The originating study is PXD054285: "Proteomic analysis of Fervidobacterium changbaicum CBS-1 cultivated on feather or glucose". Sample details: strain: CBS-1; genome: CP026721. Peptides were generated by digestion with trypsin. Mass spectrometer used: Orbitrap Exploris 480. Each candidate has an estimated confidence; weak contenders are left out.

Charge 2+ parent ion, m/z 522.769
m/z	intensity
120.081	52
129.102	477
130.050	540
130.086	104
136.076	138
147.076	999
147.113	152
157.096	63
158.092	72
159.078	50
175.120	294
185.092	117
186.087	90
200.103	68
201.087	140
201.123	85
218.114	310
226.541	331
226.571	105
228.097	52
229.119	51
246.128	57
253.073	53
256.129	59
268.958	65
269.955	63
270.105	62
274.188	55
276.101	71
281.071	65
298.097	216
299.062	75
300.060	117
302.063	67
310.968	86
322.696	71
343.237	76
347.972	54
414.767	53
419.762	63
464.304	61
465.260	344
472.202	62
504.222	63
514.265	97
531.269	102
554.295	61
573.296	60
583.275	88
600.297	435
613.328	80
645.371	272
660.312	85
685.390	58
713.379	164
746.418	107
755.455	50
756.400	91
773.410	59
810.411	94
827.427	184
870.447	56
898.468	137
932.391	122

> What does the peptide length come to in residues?
9 residues in total.

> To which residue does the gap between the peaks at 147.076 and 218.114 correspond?
Difference 71.038, in line with alanine (A) (residue mass 71.037).

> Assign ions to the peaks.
{"y1": 147.08, "y2": 218.11, "b5": 600.30, "b6": 713.38, "b7": 827.43, "b8": 898.47, "y1-NH3": 130.05, "y2-H2O": 200.10, "y2-NH3": 201.09, "b5-NH3": 583.28, "a3": 343.24, "a6": 685.39, "int(LEND)": 472.20}

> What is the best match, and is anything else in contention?
KLENDINAQ, 98%

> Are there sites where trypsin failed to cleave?
Cleavage was missed after K1, for a total of 1.

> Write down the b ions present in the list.
b5, b6, b7 and b8.

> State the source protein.
SLH domain-containing protein (CBS1_07150, A0AAE5XC89), residues 94 to 102.

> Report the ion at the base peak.
Assignment for m/z 147.076: y1, i.e. the last residue (Q), charge 1+.